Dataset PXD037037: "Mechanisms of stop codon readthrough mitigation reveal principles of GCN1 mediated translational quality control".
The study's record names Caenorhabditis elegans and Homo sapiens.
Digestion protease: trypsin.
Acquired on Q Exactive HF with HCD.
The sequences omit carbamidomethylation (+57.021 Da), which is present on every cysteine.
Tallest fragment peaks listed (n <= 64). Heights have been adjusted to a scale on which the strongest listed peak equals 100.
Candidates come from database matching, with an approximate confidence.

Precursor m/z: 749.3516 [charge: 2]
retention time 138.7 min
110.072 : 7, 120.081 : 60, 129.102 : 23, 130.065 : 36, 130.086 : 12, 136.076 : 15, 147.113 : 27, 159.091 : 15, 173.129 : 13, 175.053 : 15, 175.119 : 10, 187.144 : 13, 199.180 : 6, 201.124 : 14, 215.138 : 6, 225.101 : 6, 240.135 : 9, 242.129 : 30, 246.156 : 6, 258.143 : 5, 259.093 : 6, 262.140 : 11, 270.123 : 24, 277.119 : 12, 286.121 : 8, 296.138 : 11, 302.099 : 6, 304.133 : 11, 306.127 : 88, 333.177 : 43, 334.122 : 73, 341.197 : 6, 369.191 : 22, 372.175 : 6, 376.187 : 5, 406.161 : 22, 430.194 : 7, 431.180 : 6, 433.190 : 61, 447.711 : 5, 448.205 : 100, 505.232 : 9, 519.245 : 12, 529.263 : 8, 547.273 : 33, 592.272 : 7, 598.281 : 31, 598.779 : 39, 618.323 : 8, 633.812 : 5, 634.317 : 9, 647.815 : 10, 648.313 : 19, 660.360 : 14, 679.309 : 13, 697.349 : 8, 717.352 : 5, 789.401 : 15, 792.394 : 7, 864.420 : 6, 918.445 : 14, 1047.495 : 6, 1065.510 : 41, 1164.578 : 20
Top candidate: M(+15.99)WVFEEIVN(+0.98)GEK [favoured, 65%]; or MW(+15.99)VFEEIVN(+0.98)GEK [outside chance, 30%]
The fragments leave the site open.
From protein: Probable glycerol-3-phosphate dehydrogenase 2 (gpdh-2, P34517)
Taxon: Caenorhabditis elegans
Precursor neutral mass: 1496.689 Da
Ions assigned (first sequence):
imm F	120.081
y1-H2O	129.102
y1-NH3	130.086
y1	147.113
imm W	159.091
y2-H2O	258.143
int EE	259.093
b2-CH4SO	270.123
int FE	277.119
int N(+0.98)GE	302.099
a2	306.127
y3	333.177
b2	334.122
b3-CH4SO	369.191
int EEI	372.175
int VFE	376.187
int FEE	406.161
y4-H2O	430.194
y4-NH3	431.180
b3	433.190
y4	448.205
int VFEE	505.232
int FEEI	519.245
y5-H2O	529.263
y5	547.273
y6	660.360
precursor-CH4SO++	717.352
y7	789.401
y8	918.445
y9-H2O	1047.495
y9	1065.510
y10	1164.578